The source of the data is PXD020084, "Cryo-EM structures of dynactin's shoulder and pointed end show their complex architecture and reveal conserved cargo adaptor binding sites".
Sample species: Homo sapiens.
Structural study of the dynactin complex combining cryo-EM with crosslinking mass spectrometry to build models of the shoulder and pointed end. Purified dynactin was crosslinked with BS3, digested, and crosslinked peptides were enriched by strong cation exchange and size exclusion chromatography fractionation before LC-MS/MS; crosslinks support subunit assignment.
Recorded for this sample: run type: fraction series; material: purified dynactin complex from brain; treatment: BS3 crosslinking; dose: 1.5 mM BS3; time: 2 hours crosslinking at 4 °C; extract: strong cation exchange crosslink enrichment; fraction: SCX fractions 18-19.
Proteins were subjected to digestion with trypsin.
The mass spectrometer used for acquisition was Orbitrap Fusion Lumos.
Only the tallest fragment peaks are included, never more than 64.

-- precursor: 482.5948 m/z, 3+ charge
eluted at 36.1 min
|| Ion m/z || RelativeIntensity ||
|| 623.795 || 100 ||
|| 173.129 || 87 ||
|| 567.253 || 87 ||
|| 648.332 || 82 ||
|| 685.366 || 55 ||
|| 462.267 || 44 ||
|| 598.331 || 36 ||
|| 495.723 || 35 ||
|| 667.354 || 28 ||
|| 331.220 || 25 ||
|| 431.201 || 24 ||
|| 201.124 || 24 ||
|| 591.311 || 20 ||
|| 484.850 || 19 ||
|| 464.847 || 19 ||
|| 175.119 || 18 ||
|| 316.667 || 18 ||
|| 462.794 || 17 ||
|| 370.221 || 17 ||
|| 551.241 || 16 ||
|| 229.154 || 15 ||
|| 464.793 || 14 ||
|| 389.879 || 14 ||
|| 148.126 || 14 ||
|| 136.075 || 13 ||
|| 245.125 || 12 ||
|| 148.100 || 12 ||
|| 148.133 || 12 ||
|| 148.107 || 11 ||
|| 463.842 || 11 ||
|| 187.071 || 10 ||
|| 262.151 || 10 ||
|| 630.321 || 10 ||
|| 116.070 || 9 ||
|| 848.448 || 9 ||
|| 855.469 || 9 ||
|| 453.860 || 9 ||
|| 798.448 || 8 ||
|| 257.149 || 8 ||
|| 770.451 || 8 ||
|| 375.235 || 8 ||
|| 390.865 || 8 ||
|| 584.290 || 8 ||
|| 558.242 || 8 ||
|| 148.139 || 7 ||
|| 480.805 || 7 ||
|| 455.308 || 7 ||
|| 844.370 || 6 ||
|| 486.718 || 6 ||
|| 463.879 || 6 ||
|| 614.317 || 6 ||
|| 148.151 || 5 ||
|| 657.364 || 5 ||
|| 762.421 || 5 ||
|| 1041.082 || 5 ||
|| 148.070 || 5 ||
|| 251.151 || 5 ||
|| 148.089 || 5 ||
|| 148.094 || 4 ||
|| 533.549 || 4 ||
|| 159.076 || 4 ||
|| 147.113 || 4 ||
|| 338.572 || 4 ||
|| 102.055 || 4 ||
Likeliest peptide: RVNLDSLGESISR [firm]
Precursor error: -0.6 ppm
Protein: Guanylate cyclase soluble subunit alpha-2 (GUCY1A2, P33402)
Position in protein: 84-96
Protein's organism: Homo sapiens
Order not shown by the fragments: R1-N3, L4-D5
Assignments:
102.06: imm. E
175.12: y1
245.13: y2-NH3
262.15: y2
370.22: b3
375.24: y3
462.27: y4
591.31: y5
598.33: b5
630.32: y6-H2O
648.33: y6
657.36: a6
667.35: b6-H2O
685.37: b6
770.45: a7
798.45: b7
848.45: y8
855.47: b8